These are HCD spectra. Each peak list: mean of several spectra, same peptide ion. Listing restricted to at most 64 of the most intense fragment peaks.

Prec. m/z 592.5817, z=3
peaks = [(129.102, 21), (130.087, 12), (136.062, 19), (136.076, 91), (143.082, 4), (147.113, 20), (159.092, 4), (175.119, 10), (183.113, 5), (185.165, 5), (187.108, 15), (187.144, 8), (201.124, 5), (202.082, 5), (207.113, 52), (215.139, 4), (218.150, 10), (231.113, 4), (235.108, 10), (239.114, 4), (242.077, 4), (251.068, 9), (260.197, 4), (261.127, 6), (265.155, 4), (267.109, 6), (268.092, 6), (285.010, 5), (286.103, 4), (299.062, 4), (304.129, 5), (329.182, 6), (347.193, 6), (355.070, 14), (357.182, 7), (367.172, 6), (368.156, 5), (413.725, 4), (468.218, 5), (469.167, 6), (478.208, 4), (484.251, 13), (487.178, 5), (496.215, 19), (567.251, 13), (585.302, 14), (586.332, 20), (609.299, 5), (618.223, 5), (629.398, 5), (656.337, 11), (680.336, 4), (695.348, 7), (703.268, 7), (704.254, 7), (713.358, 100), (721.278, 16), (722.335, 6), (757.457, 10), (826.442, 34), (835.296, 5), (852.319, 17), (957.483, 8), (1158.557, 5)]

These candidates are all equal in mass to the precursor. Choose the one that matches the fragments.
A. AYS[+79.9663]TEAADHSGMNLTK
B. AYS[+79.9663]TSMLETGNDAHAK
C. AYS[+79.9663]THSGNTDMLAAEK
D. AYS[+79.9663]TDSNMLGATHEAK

Option D, AYS[+79.9663]TDSNMLGATHEAK. Matched b and y ions per candidate: 2 for A, 3 for B, 3 for C and 13 for D.

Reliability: highly likely, 90%
Could also be: AYST[+79.9663]DSNMLGATHEAK (less likely, 5%)
Peak assignments under the best match:
713.36  y(7)
136.08  immonium Y
207.11  a(2)
826.44  y(8)
129.10  y(1)-H2O
147.11  y(1)
852.32  b(8)-H3PO4
721.28  b(7)-H3PO4
585.30  y(5)
484.25  y(4)
130.09  y(1)-NH3
656.34  y(6)
218.15  y(2)
235.11  b(2)
957.48  y(9)
695.35  y(7)-H2O
357.18  y(7)²⁺
267.11  internal-HE
329.18  y(3)-H2O
367.17  internal-GATH
722.34  y(14)-H3PO4²⁺
347.19  y(3)
201.12  y(2)-NH3
304.13  b(3)-H3PO4
202.08  internal-SN
368.16  internal-THE
1158.56  y(11)
413.73  y(8)²⁺
239.11  internal-TH